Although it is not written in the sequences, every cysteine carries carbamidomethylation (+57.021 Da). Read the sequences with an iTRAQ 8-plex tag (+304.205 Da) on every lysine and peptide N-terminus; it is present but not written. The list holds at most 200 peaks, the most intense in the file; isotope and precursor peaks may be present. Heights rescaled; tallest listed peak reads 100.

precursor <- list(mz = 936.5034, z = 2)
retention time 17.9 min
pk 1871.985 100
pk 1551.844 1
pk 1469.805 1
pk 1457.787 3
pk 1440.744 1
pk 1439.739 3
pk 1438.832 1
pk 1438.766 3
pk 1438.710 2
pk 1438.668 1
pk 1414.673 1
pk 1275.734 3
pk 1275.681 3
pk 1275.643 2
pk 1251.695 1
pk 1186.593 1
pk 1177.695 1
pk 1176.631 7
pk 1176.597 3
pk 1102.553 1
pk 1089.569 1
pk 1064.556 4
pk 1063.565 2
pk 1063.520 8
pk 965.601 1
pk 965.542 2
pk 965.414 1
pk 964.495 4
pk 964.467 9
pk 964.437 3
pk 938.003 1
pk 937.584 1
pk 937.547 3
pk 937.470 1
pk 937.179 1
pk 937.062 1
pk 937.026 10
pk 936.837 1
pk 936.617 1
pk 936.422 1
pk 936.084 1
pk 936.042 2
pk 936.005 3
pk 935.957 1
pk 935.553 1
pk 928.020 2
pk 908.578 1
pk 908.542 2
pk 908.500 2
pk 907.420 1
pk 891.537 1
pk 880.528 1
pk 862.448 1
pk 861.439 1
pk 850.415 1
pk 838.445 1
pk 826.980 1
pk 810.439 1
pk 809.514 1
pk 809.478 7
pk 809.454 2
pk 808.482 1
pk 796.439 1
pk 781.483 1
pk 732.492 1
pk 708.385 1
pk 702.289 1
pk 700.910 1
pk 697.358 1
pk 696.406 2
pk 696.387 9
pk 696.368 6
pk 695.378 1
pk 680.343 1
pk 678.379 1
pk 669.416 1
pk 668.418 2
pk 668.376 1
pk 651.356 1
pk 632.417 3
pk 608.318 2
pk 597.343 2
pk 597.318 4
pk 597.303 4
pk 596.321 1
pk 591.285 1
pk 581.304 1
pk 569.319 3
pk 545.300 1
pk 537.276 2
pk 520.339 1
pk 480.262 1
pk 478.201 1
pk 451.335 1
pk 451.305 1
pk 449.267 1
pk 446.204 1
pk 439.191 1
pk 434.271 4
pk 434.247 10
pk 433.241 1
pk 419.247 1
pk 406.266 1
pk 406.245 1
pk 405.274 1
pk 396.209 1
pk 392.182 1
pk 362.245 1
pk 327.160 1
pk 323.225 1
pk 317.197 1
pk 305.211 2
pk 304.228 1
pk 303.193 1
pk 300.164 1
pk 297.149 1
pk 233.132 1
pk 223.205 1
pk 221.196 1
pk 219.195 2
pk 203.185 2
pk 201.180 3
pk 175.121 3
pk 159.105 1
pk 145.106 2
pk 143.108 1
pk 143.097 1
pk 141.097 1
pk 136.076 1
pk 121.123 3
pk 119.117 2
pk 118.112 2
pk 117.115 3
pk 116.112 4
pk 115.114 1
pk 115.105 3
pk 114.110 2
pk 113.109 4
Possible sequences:
#1 EYVIVGGGNAAGYAAR (very strong)
Calculated monoisotopic mass: 1870.9844 Da
Precursor error: +4.2 ppm
Cleavages seen: 11 of 15
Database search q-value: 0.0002
Precursor neutral mass: 1870.992 Da
Order not fixed by the main ion series: G8-A10
What each peak is: precursor at 1871.985, b1 at 434.247, b3 at 696.387, y11 at 964.467, y12 at 1063.520, b9-NH3 at 1176.631, b4 at 809.478, reporter ion at 116.112, b2 at 597.318, reporter ion at 113.109, y14 at 1275.681, y1 at 175.121, y13 at 1176.597, reporter ion at 117.115, y15 at 1438.766, reporter ion at 115.105, a2 at 569.319, tag ion at 305.211, reporter ion at 119.117, reporter ion at 114.110, b5 at 908.542, reporter ion at 118.112, y6 at 608.318, y5 at 537.276, reporter ion at 115.114, y3-NH3 at 300.164, immonium Y at 136.076, a1 at 406.266, y6-NH3 at 591.285, y9 at 850.415, y4 at 480.262, b3-H2O at 678.379, y3 at 317.197

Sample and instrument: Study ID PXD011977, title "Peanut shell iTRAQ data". The sample was obtained from Arachis hypogaea. Sample details: run type: fraction series; material: shell; extract: high-pH reversed-phase peptide fraction; itraq channels: mixed treatment conditions. The proteins underwent trypsin digestion. Instrument | TripleTOF 5600.